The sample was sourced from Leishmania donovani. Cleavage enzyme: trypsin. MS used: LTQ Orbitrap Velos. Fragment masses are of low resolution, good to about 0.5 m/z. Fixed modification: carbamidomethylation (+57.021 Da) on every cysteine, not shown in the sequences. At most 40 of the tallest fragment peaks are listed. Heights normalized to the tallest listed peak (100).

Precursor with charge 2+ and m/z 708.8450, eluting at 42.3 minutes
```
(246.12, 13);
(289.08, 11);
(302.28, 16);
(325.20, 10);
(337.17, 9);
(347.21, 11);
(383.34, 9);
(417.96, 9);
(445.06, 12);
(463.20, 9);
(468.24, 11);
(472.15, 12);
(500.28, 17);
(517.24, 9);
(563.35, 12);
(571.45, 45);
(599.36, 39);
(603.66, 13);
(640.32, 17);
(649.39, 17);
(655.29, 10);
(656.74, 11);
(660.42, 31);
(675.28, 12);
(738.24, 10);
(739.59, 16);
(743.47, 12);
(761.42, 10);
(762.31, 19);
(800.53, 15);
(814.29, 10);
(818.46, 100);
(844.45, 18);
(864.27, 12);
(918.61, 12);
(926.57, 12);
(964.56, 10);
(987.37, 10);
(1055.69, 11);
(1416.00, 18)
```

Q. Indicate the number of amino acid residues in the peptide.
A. The peptide is 13 residues long.

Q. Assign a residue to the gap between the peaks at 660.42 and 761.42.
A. The match is threonine (T): gap 101.00, residue mass 101.05.

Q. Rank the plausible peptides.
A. FSQHVGTSFHGGR (confidence 0.99)

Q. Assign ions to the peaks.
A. y(3)+ = 289.08, b(4)+ = 500.28, a(5)+ = 571.45, b(5)+ = 599.36, y(6)+ = 660.42, y(7)-H2O+ = 743.47, y(7)+ = 761.42, y(8)+ = 818.46, b(8)+ = 844.45

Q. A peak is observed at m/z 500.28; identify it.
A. The peak at m/z 500.28 is assigned to b(4)+, which represents the first 4 residues (FSQH), charge 1+.

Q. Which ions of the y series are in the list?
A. y3, y6, y7 and y8.

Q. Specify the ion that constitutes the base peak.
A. The identity of the m/z 818.46 peak is y(8)+: the last 8 residues (GTSFHGGR), charge 1+.

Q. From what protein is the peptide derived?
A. Small ribosomal subunit protein uS2 (LdCL_360059600, A0A3Q8IWD8), residues 93 to 105; the same sequence is also encoded elsewhere (other genes: 2).